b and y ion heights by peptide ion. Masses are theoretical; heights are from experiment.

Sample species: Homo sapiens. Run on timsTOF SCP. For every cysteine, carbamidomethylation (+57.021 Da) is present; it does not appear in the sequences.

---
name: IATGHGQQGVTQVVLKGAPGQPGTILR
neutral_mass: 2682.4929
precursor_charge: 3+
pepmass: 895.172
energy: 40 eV
x: [597.851, 475.246, 938.542, 841.489, 589.799, 784.468, 397.201, 639.333, 537.278, 665.337, 809.457, 1307.779, 688.868, 873.487, 480.257, 654.393, 1014.553, 949.485, 559.356, 850.417, 1066.600, 793.395]
h: [100, 75, 63, 51, 50, 49, 46, 46, 45, 38, 38, 36, 35, 35, 31, 31, 31, 28, 18, 18, 18, 17]
ann: ["y12++", "b10++", "y9", "y8", "b12++", "y7", "b8++", "b13++", "b6", "b7", "b16++", "y13", "b14++", "b18++", "b5", "y13++", "b21++", "b10", "y5", "b9", "y11", "b8"]

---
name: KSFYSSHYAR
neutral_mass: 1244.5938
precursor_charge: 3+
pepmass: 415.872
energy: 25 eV
x: [720.342, 442.206, 546.278, 273.643, 526.266, 409.219, 515.741, 633.310, 360.675, 883.406, 246.156, 559.257]
h: [100, 53, 49, 46, 45, 44, 38, 35, 28, 25, 24, 13]
ann: ["y6", "y7++", "y4", "y4++", "b4", "y3", "y8++", "y5", "y6++", "y7", "y2", "y9++"]

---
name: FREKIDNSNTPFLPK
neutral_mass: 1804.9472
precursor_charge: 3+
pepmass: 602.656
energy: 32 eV
x: [244.166, 601.371, 552.775, 395.216, 702.419, 433.219, 651.826, 509.272, 504.318, 495.754, 1205.591, 561.314, 603.299, 789.425, 304.177, 357.250, 452.250, 816.461, 1017.536, 674.398, 781.902, 725.360, 452.238, 903.493, 990.500]
h: [100, 68, 66, 58, 56, 55, 53, 50, 49, 47, 47, 46, 46, 46, 45, 44, 43, 39, 39, 32, 31, 30, 26, 21, 8]
ann: ["y2", "y5", "b9++", "b6++", "y6", "b3", "b11++", "y9++", "y4", "b8++", "b10", "b4", "b10++", "b6", "b2", "y3", "y8++", "y7", "y9", "b5", "b13++", "b12++", "b7++", "y8", "b8"]

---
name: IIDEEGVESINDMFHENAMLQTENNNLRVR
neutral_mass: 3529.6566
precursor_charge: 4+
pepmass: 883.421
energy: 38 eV
x: [885.420, 1043.516, 1014.544, 600.288, 865.391, 969.982, 779.910, 901.452, 836.931, 657.309, 430.288, 471.245, 1109.036, 756.377, 678.871, 1280.113, 744.391, 972.452, 342.202, 443.254]
h: [100, 60, 55, 52, 52, 51, 47, 45, 43, 42, 35, 35, 28, 28, 24, 24, 24, 15, 15, 12]
ann: ["b8", "y17++", "y8", "b5", "b15++", "y16++", "y13++", "y15++", "y14++", "b6", "y3", "b4", "y18++", "b7", "y11++", "y21++", "y12++", "b9", "b3", "y7++"]

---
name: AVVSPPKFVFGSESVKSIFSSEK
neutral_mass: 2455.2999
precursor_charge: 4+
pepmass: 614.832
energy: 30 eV
x: [270.181, 597.288, 556.303, 692.851, 710.372, 1050.554, 766.386, 463.253, 766.411, 830.459, 450.219, 797.404, 889.454, 357.213, 1002.028]
h: [100, 92, 88, 69, 60, 59, 52, 51, 50, 50, 47, 43, 42, 28, 22]
ann: ["b3", "y5", "y10++", "y13++", "y6", "y19++", "y14++", "y8++", "b15++", "b16++", "y4", "y7", "y16++", "b4", "y18++"]

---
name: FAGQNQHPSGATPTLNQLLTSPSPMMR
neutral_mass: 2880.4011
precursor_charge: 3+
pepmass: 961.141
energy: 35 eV
x: [906.417, 718.337, 805.370, 931.961, 392.180, 875.419, 534.253, 811.390, 754.368, 783.353, 893.963, 1019.501, 1196.544, 404.193, 794.913, 1001.508, 697.826, 843.439, 1039.027, 988.503, 1260.644, 518.236, 598.776, 1507.729, 646.294, 621.285, 744.389, 1132.585]
h: [100, 89, 71, 69, 61, 61, 60, 57, 52, 52, 49, 47, 47, 46, 45, 45, 42, 40, 39, 38, 33, 25, 23, 20, 19, 16, 15, 8]
ann: ["y8", "y6", "y7", "b18++", "b7++", "b17++", "y4", "b16++", "b15++", "b7", "y16++", "y9", "b12", "b4", "y14++", "y19++", "b14++", "y15++", "b20++", "b19++", "y11", "b5", "b12++", "b15", "b6", "y5", "y13++", "y10"]

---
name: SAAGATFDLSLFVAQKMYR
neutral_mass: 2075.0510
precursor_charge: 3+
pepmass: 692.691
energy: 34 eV
x: [287.135, 1042.550, 358.172, 678.379, 363.192, 521.779, 448.245, 796.413, 725.376, 621.837, 859.950, 809.427, 895.482, 230.114, 735.892, 459.220, 597.318, 469.223, 923.980, 1242.666, 959.498, 895.469, 398.710, 578.321, 804.425, 721.315, 921.431]
h: [100, 97, 91, 89, 80, 78, 72, 71, 60, 57, 57, 55, 54, 48, 43, 38, 38, 37, 37, 37, 31, 29, 28, 22, 18, 10, 9]
ann: ["b4", "y8", "b5", "y11++", "y5++", "y8++", "y7++", "y6", "y5", "y10++", "y14++", "y13++", "y7", "b3", "y12++", "b6", "y4", "y3", "y16++", "y10", "y17++", "y15++", "y6++", "y9++", "b16++", "b8", "b10"]

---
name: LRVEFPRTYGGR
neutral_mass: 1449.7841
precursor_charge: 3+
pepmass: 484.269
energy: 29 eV
x: [452.225, 591.307, 553.273, 477.251, 270.192, 403.717, 610.333, 249.655, 645.372, 449.767, 541.773, 500.290, 289.162, 498.303, 638.844]
h: [100, 95, 93, 79, 69, 65, 61, 59, 57, 55, 52, 46, 45, 44, 26]
ann: ["y4", "y10++", "y5", "y8++", "b2", "y7++", "b10++", "b4++", "b5", "b7++", "y9++", "b8++", "y3", "b4", "b11++"]

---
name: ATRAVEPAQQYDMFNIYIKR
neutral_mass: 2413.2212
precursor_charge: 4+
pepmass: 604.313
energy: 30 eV
x: [499.299, 600.316, 477.282, 628.341, 398.719, 692.445, 363.201, 579.361, 403.748, 796.431, 542.802, 953.557, 416.298, 1362.688, 400.230, 303.214, 924.490, 745.877, 1084.597, 806.488]
h: [100, 89, 86, 79, 68, 63, 61, 60, 58, 56, 40, 36, 32, 32, 32, 21, 16, 15, 9, 7]
ann: ["b5", "y9++", "y7++", "b6", "b8++", "y5", "b7++", "y4", "y6++", "b8", "y8++", "y7", "y3", "y10", "b4", "y2", "b9", "y11++", "y8", "y6"]

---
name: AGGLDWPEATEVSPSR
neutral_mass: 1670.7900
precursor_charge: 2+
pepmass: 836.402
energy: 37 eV
x: [414.198, 600.278, 359.204, 545.304, 775.394, 674.347, 697.330, 1072.527, 446.236, 846.432, 826.373, 299.171]
h: [100, 71, 66, 63, 63, 57, 57, 53, 48, 37, 33, 31]
ann: ["b5", "b6", "y3", "y5", "y7", "y6", "b7", "y10", "y4", "y8", "b8", "b4"]

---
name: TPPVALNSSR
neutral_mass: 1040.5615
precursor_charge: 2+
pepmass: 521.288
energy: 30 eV
x: [843.468, 746.416, 349.183, 463.226, 647.347, 940.521, 262.151, 395.229, 579.350, 576.310, 296.160, 466.266, 693.393]
h: [100, 59, 46, 45, 38, 32, 31, 29, 29, 29, 25, 14, 6]
ann: ["y8", "y7", "y3", "y4", "y6", "y9", "y2", "b4", "b6", "y5", "b3", "b5", "b7"]

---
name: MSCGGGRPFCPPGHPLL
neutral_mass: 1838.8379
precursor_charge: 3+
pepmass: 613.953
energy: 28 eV
x: [342.239, 731.375, 702.864, 555.718, 811.390, 493.153, 854.879, 633.372, 854.906, 730.425, 365.716]
h: [100, 69, 46, 42, 35, 30, 28, 25, 22, 17, 17]
ann: ["y3", "y14++", "y13++", "b10++", "y15++", "b5", "b16++", "y6", "y16++", "y7", "y7++"]